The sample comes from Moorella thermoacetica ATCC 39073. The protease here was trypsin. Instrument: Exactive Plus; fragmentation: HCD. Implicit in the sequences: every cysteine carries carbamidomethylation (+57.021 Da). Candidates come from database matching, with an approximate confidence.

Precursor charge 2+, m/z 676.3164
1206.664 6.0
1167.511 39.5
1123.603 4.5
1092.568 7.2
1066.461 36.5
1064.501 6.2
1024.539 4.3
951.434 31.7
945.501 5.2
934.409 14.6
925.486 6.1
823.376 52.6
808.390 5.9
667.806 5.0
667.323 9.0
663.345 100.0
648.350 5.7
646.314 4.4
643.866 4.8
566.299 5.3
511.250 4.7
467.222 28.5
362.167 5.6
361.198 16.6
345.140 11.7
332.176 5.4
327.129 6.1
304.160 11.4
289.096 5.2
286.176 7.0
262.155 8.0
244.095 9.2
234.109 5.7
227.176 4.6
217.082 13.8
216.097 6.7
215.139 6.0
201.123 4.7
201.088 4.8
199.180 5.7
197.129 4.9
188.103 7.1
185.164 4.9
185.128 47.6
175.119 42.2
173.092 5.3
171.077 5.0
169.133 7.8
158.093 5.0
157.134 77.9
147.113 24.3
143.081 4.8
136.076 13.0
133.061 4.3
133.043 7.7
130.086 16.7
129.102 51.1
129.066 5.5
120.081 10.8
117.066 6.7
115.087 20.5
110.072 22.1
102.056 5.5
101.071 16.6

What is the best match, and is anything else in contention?
1. ALTDQCPVYER: firm, 99%

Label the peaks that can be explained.
y5+ 663.345; a2+ 157.134; y6+ 823.376; b2+ 185.128; y1+ 175.119; y9+ 1167.511; y8+ 1066.461; y7+ 951.434; y3+ 467.222; immonium Q 101.071; y7-NH3+ 934.409; TD internal 217.082; immonium Y 136.076; TDQ internal 345.140; y2+ 304.160; DQ internal 244.095; PV-CO internal 169.133; immonium C(cam) 133.043; b3+ 286.176; DQ-CO internal 216.097; TDQ-H2O internal 327.129; LT internal 215.139; immonium E 102.056; y5++ 332.176; QC internal 289.096; y1-NH3+ 158.093; precursor-NH3++ 667.806; PV internal 197.129; b5-H2O+ 511.250; y5-NH3+ 646.314